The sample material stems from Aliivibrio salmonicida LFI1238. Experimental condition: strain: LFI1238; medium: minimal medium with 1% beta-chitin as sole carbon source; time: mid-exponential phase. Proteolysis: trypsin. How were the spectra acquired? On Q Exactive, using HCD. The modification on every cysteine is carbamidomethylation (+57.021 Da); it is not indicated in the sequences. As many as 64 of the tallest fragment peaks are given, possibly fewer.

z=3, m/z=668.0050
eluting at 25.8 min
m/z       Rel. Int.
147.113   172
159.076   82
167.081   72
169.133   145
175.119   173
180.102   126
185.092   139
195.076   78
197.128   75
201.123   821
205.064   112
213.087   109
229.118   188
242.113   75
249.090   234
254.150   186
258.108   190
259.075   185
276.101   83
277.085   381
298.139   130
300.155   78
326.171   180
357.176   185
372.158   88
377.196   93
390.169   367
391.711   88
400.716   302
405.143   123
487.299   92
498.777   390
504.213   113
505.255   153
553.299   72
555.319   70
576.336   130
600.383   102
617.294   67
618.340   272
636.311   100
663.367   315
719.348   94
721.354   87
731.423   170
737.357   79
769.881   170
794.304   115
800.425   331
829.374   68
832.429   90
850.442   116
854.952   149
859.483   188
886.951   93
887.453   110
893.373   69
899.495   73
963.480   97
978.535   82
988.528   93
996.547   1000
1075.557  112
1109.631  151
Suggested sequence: M[+15.9949]ELM[+15.9949]GAEVIPVHSGSATLK
How sure: high
Theoretical neutral mass: 2000.9911 Da
Matched intensity: 67%
Backbone bonds with an ion: 10 of 18
Protein match: Tryptophan synthase beta chain (trpB, B6EJA3)
Protein positions: 148-166
Organism: Aliivibrio salmonicida
Neutral mass: 2000.993 Da
Order taken from the database: M1-E2, M4-E7, G14-L18
Peak annotations:
ion	m/z
y1	147.113
internal SA	159.076
internal PV-CO	169.133
internal PV	197.128
internal EV-CO	201.123
internal M[+15.9949]G	205.064
b2-CH4SO	213.087
internal EV	229.118
a2	249.090
internal GAE	258.108
b2-H2O	259.075
internal M[+15.9949]GA	276.101
b2	277.085
internal AEV	300.155
b3-CH4SO	326.171
internal GAEV	357.176
b3-H2O	372.158
b3	390.169
y8-H2O++	391.711
y8++	400.716
internal M[+15.9949]GAE	405.143
y10++	498.777
y11++	555.319
y6	576.336
y7	663.367
b7	794.304
y8	800.425
b8-CH4SO	829.374
y17-NH3++	854.952
b8	893.373
y9	899.495
y10-H2O	978.535
y10	996.547
y11	1109.631